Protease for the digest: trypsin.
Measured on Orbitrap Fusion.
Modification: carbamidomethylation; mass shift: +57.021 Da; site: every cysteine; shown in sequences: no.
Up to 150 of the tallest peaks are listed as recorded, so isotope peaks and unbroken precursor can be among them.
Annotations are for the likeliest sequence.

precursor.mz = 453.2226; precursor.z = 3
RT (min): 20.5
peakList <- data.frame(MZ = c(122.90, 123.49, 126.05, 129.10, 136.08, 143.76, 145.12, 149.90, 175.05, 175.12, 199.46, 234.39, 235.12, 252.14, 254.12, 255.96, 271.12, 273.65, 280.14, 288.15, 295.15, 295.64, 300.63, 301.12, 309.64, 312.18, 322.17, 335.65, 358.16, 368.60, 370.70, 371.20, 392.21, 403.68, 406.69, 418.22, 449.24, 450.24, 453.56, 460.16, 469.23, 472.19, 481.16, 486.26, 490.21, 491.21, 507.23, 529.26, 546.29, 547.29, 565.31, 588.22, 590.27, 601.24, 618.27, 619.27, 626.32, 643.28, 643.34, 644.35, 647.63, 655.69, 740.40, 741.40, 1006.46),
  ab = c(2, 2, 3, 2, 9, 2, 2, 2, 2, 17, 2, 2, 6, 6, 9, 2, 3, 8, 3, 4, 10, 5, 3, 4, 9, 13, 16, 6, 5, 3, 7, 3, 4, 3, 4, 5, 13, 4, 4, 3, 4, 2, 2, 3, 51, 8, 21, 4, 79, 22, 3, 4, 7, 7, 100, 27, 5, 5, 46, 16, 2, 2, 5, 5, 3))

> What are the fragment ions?
175.12: y1, 312.18: y2, 449.24: y3, 546.29: y4, 273.65: y4++, 643.34: y5, 322.17: y5++, 740.40: y6, 370.70: y6++, 288.15: b2, 490.21: b4, 618.27: b5, 309.64: b5++, 358.16: b6++, 406.69: b7++, 295.15: y2-NH3, 529.26: y4-NH3, 626.32: y5-NH3, 271.12: b2-NH3, 472.19: b4-H2O, 601.24: b5-NH3, 300.63: b5-H2O++, 301.12: b5-NH3++, 590.27: a5, 235.12: int. PH, 469.23: int. PPHH, 371.20: y6++ 13C, 450.24: y3 13C, 491.21: b4 13C, 547.29: y4 13C, 619.27: b5 13C, 644.35: y5 13C, 741.40: y6 13C

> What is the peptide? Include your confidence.
- MRSDQPPPHHR - 0.99